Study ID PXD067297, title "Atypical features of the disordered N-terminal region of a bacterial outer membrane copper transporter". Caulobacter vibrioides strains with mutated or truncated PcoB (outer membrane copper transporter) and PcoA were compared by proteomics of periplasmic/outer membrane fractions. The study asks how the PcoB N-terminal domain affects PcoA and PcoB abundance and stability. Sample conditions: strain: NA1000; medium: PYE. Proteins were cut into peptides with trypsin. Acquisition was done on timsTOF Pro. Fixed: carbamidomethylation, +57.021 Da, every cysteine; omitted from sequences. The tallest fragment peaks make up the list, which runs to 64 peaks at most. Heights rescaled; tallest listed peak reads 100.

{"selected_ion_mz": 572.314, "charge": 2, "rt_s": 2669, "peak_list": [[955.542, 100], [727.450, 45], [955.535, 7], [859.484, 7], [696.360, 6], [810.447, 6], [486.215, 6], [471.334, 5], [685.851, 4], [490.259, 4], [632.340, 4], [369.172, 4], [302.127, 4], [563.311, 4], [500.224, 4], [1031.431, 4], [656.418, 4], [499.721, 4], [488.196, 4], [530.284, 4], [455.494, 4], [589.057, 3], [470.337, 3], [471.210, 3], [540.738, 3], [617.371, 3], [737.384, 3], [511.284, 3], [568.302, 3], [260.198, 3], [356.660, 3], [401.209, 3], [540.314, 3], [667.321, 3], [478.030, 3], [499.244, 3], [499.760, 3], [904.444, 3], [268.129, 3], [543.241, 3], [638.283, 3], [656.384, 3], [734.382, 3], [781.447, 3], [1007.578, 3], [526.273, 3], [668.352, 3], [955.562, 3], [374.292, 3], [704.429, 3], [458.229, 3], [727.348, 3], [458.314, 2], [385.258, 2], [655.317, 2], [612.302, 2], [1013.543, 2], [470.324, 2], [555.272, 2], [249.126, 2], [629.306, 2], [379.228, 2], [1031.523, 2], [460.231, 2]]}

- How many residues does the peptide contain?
  Residues: 10.

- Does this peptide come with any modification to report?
  None to report.

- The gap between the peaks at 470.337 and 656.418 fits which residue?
  Gap 186.081: tryptophan (W), residue mass 186.079.

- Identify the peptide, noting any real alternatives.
  STPMAWPLIK [95%]

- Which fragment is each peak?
  260.198: y2, 268.129: b3-H2O, 470.337: y4, 486.215: internal-PMAW, 563.311: p-H2O^2, 656.418: y5, 696.360: internal-PMAWPL, 727.450: y6, 955.542: y8

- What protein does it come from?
  Protein-export membrane protein SecF (secF, A0A0H3C9F6), residues 2 to 11.

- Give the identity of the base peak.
  Peak m/z 955.542 -> y8: the last 8 residues (PMAWPLIK), charge 1+.

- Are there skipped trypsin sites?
  Missed sites: 0.

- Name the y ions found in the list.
  y2, y4, y5, y6 and y8.